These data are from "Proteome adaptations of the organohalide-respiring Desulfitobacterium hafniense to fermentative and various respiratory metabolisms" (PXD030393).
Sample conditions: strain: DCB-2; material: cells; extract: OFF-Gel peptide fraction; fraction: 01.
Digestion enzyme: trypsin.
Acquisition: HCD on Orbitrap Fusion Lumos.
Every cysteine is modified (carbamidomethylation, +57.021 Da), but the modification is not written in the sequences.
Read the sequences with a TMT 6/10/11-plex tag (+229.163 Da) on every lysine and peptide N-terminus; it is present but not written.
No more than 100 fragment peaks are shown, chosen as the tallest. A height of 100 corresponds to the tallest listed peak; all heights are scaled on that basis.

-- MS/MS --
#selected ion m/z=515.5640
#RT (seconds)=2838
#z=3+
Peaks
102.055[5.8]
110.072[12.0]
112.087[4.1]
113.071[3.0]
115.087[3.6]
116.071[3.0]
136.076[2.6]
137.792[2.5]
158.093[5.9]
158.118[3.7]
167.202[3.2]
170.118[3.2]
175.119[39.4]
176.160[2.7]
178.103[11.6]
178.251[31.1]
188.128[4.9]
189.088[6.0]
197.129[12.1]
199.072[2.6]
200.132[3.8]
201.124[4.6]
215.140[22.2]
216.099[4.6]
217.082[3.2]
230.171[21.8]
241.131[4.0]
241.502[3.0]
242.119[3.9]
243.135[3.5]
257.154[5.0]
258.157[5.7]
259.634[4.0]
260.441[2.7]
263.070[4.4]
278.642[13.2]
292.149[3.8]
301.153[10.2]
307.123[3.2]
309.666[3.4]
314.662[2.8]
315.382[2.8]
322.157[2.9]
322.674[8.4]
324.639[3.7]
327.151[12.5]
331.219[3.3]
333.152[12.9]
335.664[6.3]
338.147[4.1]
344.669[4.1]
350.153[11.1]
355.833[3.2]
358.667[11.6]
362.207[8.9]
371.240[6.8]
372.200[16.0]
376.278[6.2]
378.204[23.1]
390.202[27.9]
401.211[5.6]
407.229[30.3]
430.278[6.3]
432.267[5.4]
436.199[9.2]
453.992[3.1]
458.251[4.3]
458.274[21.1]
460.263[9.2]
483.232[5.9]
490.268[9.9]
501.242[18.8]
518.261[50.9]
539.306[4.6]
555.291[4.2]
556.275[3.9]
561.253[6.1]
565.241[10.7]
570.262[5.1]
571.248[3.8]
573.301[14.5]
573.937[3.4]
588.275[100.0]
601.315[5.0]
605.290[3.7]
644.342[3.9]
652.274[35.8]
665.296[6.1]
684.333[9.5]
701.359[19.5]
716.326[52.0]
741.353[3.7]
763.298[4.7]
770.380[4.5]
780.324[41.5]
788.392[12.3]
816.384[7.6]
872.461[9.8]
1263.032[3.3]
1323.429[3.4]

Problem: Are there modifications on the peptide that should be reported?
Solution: Yes, the following: oxidation on M3 and oxidation on M9.

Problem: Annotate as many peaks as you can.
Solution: 175.119 [y1 +R], 322.157 [y2 +M[+15.9949]], 436.199 [y3 +N], 565.241 [y4 +E], 652.274 [y5 +S], 390.202 [b1 +C], 518.261 [b2 +Q], 665.296 [b3 +M[+15.9949]], 780.324 [b4 +D], 158.093 [y1-NH3], 258.157 [y2-CH4SO], 372.200 [y3-CH4SO], 501.242 [y4-CH4SO], 588.275 [y5-CH4SO], 701.359 [y6-CH4SO], 816.384 [y7-CH4SO], 716.326 [b4-CH4SO], 763.298 [b4-NH3], 362.207 [a1], 490.268 [a2], 102.055 [imm E], 112.087 [imm R-NH3], 230.171 [intact tag]

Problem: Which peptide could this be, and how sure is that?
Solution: CQM[+15.9949]DLSENM[+15.9949]R, 0.99

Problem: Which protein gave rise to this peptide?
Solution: Prokaryotic membrane lipoprotein lipid attachment site profile (Dhaf_3681, B8FR11), residues 226 to 235.

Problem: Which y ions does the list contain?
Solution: y1, y2, y3, y4 and y5.

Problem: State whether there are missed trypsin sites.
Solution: None were missed.